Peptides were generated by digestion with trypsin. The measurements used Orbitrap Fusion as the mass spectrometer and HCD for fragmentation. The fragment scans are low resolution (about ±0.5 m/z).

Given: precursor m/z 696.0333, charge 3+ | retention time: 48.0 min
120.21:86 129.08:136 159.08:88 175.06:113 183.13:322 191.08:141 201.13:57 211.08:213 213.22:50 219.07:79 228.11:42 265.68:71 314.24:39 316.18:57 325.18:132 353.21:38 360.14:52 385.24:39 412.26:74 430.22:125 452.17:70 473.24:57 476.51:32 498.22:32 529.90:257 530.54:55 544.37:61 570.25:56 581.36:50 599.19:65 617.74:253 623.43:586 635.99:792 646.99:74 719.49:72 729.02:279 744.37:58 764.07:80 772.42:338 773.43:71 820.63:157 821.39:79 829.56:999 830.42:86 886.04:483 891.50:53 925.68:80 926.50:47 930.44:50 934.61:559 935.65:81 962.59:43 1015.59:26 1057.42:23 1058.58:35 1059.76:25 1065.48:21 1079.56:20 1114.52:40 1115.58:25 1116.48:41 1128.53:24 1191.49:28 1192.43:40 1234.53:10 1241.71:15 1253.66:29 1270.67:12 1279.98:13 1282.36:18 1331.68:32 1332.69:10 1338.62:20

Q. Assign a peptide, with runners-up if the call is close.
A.
1. FAPLNSWPDNVSLDKARR (very high)

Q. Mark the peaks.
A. {"y14 2+": 829.56, "y11 2+": 635.99, "y16 3+": 623.43, "y16 2+": 934.61, "y15 2+": 886.04, "y13 2+": 772.42, "y12 2+": 729.02, "y9 2+": 529.90, "y14-H2O 2+": 820.63, "a2": 191.08, "y1": 175.06, "imm. W": 159.08, "imm. F": 120.21, "b2": 219.07, "y4 2+": 265.68, "b2-H2O": 201.13, "b3": 316.18, "y3-NH3": 385.24, "y9": 1058.58, "y11-NH3": 1253.66, "y9 isotope": 1059.76, "b11": 1241.71, "y11": 1270.67}

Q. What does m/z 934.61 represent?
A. The annotation at m/z 934.61 is y16 2+, which stands for the last 16 residues (PLNSWPDNVSLDKARR), charge 2+.